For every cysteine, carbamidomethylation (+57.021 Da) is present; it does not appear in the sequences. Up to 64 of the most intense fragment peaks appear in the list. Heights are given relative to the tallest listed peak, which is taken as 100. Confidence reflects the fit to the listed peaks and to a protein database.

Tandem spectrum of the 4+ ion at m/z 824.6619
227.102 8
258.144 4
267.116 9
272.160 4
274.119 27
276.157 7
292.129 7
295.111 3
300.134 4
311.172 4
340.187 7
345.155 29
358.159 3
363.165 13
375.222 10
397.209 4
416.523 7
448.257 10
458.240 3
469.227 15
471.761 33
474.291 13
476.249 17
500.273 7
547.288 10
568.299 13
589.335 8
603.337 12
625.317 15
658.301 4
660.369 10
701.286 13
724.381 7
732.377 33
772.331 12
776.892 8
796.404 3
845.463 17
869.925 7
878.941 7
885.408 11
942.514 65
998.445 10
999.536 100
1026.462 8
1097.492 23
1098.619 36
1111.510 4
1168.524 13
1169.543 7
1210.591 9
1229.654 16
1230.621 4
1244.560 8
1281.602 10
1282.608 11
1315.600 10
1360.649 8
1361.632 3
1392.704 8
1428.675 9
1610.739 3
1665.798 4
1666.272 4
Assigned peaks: 227.102 = int PE | 258.144 = y2-H2O | 267.116 = int YM-CO | 272.160 = int SAI | 274.119 = b3-H2O | 276.157 = y2 | 292.129 = b3 | 295.111 = int YM | 340.187 = int LPE | 345.155 = b4-H2O | 358.159 = int EEV | 363.165 = b4 | 375.222 = y3 | 397.209 = int PEVA | 448.257 = a5 | 458.240 = b5-H2O | 469.227 = int PIEE | 471.761 = y8²⁺ | 474.291 = y4 | 476.249 = b5 | 500.273 = y9²⁺ | 568.299 = int PIEEV | 589.335 = b6 | 603.337 = y5 | 660.369 = b7 | 732.377 = y6 | 845.463 = y7 | 869.925 = b17-H2O²⁺ | 878.941 = b17²⁺ | 942.514 = y8 | 999.536 = y9 | 1098.619 = y10 | 1229.654 = y11 | 1281.602 = y22-NH3²⁺ | 1282.608 = b24²⁺ | 1360.649 = b13 | 1392.704 = y12
Peptide call: GFSAILAGDYDHLPEVAFYMVGPIEEVVEK
Confidence: high
Share of listed intensity explained: 73%
Bond coverage: 18 of 29
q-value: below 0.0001
Measured neutral mass: 3294.618 Da
Stretches of unproven order: G1-S3, G8-L13, P14-A17, E29-K30

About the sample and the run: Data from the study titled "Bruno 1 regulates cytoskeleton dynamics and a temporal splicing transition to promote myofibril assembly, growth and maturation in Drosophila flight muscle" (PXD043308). Taxon: Drosophila melanogaster. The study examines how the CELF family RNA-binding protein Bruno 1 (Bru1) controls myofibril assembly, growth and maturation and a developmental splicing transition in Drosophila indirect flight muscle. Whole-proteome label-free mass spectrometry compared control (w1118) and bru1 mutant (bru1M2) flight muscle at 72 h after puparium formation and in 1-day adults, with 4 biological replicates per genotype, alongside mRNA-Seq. Recorded for this sample: material: flight muscle. Digested with trypsin. MS instrument: Q Exactive HF | fragmentation: HCD.